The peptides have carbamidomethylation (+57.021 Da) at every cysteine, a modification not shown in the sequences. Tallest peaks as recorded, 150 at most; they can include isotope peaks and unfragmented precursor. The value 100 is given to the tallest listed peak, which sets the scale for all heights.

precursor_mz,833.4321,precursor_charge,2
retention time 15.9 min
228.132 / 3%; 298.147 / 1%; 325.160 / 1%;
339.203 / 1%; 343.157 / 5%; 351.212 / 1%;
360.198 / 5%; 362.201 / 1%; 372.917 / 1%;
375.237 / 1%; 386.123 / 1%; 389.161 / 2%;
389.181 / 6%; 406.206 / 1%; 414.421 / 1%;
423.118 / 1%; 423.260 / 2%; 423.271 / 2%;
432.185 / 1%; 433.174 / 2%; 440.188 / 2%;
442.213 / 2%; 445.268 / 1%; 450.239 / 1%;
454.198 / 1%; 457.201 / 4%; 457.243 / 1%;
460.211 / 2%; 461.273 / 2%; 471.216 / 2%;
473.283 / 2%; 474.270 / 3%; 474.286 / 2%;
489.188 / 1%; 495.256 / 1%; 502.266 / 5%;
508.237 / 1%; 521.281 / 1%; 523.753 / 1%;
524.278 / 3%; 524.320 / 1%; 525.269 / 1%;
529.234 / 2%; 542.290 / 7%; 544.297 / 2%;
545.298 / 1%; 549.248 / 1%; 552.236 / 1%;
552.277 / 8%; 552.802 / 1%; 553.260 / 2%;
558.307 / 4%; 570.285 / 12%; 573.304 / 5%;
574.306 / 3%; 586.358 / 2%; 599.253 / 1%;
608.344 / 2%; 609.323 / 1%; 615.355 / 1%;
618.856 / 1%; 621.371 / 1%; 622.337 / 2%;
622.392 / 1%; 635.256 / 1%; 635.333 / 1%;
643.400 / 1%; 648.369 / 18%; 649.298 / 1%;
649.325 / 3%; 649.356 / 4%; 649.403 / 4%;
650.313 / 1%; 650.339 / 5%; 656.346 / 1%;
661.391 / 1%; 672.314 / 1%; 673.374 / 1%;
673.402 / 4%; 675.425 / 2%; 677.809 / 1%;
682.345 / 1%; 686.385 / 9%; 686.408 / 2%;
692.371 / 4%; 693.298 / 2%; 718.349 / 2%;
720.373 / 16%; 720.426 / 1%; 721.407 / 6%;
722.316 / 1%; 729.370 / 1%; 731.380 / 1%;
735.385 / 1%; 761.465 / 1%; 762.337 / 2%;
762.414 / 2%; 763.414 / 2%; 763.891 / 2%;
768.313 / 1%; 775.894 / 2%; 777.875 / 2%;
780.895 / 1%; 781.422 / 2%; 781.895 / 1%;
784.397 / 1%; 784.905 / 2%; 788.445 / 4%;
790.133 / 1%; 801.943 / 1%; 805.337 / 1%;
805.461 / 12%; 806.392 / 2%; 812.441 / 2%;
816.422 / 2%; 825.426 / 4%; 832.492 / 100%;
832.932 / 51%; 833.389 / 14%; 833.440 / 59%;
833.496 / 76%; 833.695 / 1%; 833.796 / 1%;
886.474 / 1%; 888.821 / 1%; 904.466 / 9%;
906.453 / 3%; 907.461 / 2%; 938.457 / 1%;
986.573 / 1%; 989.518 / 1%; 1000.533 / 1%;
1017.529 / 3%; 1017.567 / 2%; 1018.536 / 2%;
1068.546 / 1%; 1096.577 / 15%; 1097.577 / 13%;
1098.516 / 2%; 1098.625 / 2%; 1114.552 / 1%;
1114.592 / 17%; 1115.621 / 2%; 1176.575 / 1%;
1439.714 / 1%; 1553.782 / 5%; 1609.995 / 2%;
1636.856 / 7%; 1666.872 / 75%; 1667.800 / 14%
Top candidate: unknown
Precursor neutral mass: 1664.850 Da

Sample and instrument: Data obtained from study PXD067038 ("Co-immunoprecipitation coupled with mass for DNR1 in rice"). The origin of the sample is Oryza sativa. Recorded for this sample: strain: Zhonghua 11; genotype: pAct::DNR1-Flag transgenic; treatment: anti-Flag co-immunoprecipitation of DNR1-Flag; extract: anti-Flag immunoprecipitate, gel band. Enzymatic digestion was performed using trypsin. Instrument: autoflex, CID.